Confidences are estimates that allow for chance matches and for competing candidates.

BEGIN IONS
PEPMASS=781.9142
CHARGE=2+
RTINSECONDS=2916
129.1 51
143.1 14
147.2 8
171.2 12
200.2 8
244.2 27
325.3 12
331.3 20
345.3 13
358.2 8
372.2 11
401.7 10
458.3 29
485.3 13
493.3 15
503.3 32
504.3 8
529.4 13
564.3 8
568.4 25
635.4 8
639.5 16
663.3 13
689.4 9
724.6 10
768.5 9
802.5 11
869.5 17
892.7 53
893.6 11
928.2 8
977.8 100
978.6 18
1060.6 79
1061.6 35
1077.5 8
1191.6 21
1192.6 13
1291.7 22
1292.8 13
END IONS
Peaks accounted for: y1 +K = 147.2 | y4 +PTI = 458.3 | y5 +A = 529.4 | y10 = 1060.6 | y11 +M = 1191.6 | y14(2+) +GAK = 724.6 | b3 +DGA = 244.2 | b4 +K = 372.2 | b5 +M = 503.3 | y1-18 = 129.1 | b5-18 = 485.3 | a11 = 1077.5 | b5 iso1 = 504.3 | y10 iso1 = 1061.6 | y11 iso1 = 1192.6
Candidate peptides:
  DGAKMPTSFVAPTIK [99%]
Modified residues: none
Precursor mass error: -2.3 ppm
Intensity explained: 44%
Cleavages seen: 7 of 14
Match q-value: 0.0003

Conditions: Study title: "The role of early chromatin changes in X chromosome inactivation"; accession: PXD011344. Sample source (organism): Mus musculus. Recorded for this sample: strain: TX1072 female embryonic stem cell line or derived clone; material: embryonic stem cell nuclear extract; extract: anti-FLAG immunoprecipitation, on-bead digest. Peptides were produced with trypsin as the protease. Acquisition details: instrument Orbitrap Fusion, fragmentation HCD. MS2 resolution: low (0.5 m/z tolerance).